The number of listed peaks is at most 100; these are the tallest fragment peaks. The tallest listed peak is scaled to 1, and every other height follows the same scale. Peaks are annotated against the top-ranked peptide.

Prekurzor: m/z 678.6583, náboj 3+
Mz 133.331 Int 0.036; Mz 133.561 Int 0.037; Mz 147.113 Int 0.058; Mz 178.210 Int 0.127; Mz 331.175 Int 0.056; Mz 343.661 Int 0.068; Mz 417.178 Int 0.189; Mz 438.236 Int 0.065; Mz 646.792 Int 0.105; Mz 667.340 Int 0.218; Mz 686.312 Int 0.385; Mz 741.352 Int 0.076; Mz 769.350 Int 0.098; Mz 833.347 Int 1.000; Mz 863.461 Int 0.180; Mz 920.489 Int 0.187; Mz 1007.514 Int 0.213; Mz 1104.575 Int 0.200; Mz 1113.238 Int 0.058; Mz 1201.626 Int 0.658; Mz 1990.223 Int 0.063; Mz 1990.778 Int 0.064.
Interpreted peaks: 147.11 is y1 +K, 438.24 is y3 +YQ, 667.34 is y6 +GTA, 863.46 is y8 +PV, 920.49 is y9 +G, 1007.51 is y10 +S, 1104.58 is y11 +P, 1201.63 is y12 +P, 331.18 is b3 +SSR, 686.31 is b6 +PEE, 343.66 is b6++, 833.35 is b7 +M[Oxidation], 417.18 is b7++, 769.35 is b7-CH4SO
Shortlist:
1. SSRPEEM[Oxidation]PPSGPVGTAYQK, very high, 99%
Modifications: oxidation on M7
Molecular formula: C86H136N24O31S
Error: +0.3 ppm
Share of listed intensity explained: 86%
Bond coverage: 10 of 18
From protein: Drebrin-like protein (LOC113497588, A0A7E5VXH4)
Residues: 143-161
Residues whose order the peaks leave open: S1-R3, P4-E6, P12-V13, G14-A16, Y17-Q18

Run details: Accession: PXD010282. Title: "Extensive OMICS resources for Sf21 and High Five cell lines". The study covers Spodoptera frugiperda and Trichoplusia ni. Conditions of this sample: strain: High Five; material: cells; extract: tryptic peptides, high pH reversed-phase prefractionated; method: MaxQuant Andromeda peak list, HCD FTMS. The protease here was trypsin. These are deconvoluted peaks, so an ion of higher charge, the precursor included, can appear at its 1+ m/z.